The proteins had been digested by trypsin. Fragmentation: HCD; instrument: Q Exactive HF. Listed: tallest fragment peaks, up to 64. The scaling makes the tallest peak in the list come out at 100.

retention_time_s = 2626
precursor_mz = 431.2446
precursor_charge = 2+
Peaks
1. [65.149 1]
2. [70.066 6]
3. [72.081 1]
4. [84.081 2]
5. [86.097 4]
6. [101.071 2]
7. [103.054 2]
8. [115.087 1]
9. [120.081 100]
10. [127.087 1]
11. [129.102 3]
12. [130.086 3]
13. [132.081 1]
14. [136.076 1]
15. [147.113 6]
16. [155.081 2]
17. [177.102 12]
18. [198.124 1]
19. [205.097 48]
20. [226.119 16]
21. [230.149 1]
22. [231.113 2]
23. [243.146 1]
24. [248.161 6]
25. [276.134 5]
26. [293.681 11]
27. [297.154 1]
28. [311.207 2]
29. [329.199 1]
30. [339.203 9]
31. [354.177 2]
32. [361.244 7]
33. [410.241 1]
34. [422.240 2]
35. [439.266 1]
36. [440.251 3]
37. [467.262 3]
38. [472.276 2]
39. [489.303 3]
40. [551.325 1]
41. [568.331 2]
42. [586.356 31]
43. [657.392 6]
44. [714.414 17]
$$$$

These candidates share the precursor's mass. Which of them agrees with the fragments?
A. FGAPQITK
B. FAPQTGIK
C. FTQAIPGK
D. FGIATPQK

Which one? A, FGAPQITK. Count of matched b and y ions: 11 for A, 2 for B, 2 for C and 5 for D.

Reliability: high
Fragment annotation: F immonium at 120.08, b2 at 205.10, y5 at 586.36, y7 at 714.41, int(PQ) at 226.12, a2 at 177.10, y5++ at 293.68, int(PQI) at 339.20, y3 at 361.24, y6 at 657.39, P immonium at 70.07, y2 at 248.16, y1 at 147.11, b3 at 276.13, L/I immonium at 86.10, y1-H2O at 129.10, int(PQIT) at 440.25, y1-NH3 at 130.09, y4 at 489.30, Q immonium at 101.07, precursor-H2O++ at 422.24, K-NH3 immonium at 84.08, int(GAPQ) at 354.18, y4-NH3 at 472.28, y6++ at 329.20, int(APQI) at 410.24, int(APQ) at 297.15, int(PQ-CO) at 198.12, y2-H2O at 230.15